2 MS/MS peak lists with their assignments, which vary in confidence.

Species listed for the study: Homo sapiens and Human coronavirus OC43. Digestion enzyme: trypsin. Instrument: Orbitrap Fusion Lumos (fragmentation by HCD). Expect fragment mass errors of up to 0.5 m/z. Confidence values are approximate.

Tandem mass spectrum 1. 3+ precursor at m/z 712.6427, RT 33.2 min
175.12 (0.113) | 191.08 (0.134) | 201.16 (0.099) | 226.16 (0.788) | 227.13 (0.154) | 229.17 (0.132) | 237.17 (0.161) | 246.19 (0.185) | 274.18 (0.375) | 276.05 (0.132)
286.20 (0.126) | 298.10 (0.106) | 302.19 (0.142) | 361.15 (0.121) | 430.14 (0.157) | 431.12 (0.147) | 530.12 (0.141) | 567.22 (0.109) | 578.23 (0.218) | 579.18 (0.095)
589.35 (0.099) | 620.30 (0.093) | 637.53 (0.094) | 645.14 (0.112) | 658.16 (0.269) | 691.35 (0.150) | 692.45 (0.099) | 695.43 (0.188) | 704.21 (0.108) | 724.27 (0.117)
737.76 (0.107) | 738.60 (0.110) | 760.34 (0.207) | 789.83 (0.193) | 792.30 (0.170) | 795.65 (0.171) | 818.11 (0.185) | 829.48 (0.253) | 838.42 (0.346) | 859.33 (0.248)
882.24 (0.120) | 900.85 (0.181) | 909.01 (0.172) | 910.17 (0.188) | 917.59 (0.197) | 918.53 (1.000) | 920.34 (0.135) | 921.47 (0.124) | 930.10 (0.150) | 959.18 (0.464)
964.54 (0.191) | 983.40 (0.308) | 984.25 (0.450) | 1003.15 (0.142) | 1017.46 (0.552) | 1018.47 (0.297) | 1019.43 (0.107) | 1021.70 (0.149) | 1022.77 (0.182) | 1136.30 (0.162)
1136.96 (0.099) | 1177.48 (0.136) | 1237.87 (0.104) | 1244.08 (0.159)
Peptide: [Carbamidomethyl]-LMC[Carbamidomethyl]SLC[Carbamidomethyl]HC[Carbamidomethyl]PGATIGC[Carbamidomethyl]DVK
Est. probability: 0.80
Neutral mass: 2134.906 Da
Ions assigned: y2 = 246.19, y3 = 361.15, y5 = 578.23, y6 = 691.35, y7 = 792.30, y9 = 920.34, y10 = 1017.46, y11 = 1177.48, y11²⁺ = 589.35, y12²⁺ = 658.16, y13²⁺ = 737.76, y14³⁺ = 530.12, y17²⁺ = 983.40, b2 = 302.19, b7 = 959.18, b10²⁺ = 637.53, y2-NH3 = 229.17, a2 = 274.18, y5 iso1 = 579.18, y10 iso1 = 1018.47

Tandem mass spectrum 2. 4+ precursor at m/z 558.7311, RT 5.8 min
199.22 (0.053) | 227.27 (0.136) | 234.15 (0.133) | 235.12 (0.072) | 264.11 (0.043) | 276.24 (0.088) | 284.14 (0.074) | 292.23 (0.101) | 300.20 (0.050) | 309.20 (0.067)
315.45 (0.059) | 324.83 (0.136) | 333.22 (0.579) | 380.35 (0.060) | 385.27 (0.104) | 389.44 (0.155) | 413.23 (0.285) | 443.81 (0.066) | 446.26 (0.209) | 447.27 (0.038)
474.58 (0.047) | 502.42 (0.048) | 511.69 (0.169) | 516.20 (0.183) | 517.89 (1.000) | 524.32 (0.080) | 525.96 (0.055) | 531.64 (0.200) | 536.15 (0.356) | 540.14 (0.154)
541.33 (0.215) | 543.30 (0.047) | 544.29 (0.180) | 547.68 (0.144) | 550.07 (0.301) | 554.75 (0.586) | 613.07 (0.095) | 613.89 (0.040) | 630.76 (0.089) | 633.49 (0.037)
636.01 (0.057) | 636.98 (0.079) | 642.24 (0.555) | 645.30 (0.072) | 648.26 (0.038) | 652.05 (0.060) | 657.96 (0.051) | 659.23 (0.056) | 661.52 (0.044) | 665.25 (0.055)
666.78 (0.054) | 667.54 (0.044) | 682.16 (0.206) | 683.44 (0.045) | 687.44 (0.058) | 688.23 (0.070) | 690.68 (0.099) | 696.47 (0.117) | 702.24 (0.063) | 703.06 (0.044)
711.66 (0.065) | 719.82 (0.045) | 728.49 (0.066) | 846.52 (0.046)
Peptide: [Carbamidomethyl]-NHSGNDERDEEDEERESK
Est. probability: 0.75
Competing matches: NH[Carbamidomethyl]SGNDERDEEDEERESK, 0.10
These differ only in where the modification sits.
Neutral mass: 2230.895 Da
Ions assigned (first sequence): y2 = 234.15, y5 = 648.26, y5²⁺ = 324.83, y6²⁺ = 389.44, y10²⁺ = 633.49, y12³⁺ = 517.89, y15³⁺ = 613.07, y16³⁺ = 642.24, b2 = 309.20, b4²⁺ = 227.27, b6 = 682.16, b12²⁺ = 728.49, b6-NH3 = 665.25, y13-H2O³⁺ or b5-NH3 = 550.07